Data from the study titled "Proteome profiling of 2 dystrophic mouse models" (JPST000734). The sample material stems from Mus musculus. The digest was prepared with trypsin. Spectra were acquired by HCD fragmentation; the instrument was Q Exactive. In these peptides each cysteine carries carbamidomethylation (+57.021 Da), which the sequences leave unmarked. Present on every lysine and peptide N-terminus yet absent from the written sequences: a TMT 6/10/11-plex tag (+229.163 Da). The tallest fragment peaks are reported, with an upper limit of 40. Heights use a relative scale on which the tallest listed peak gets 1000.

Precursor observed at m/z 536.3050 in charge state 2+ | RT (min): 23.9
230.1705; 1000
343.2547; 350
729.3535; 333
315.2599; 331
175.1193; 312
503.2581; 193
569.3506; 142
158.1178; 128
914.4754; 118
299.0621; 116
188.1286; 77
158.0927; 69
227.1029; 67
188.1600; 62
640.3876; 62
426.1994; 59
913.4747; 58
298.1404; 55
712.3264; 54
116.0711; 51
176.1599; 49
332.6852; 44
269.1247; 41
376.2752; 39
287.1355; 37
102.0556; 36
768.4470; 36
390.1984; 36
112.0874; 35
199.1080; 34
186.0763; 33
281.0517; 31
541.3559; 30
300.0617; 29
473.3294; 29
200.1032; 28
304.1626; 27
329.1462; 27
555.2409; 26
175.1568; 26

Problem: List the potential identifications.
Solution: IPEAQER 0.98

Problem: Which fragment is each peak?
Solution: [(175.12, "y1"), (304.16, "y2"), (503.26, "y4"), (729.35, "y6"), (343.25, "b1"), (569.35, "b3"), (640.39, "b4"), (768.45, "b5"), (158.09, "y1-NH3"), (287.14, "y2-NH3"), (712.33, "y6-NH3"), (315.26, "a1"), (541.36, "a3"), (199.11, "internal-PE-CO"), (200.10, "internal-AQ"), (227.10, "internal-PE"), (298.14, "internal-PEA"), (329.15, "internal-EAQ"), (426.20, "internal-PEAQ"), (555.24, "internal-PEAQE"), (102.06, "imm E"), (112.09, "imm R-NH3"), (230.17, "tag ion")]

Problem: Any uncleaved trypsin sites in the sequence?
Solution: None were missed.

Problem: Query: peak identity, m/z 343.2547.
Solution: The annotation at m/z 343.2547 is b1, which stands for the first residue (I), charge 1+.

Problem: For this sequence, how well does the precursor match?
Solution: We calculate m/z 536.3034, so the error is +2.9 ppm.

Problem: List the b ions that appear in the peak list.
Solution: b1, b3, b4 and b5.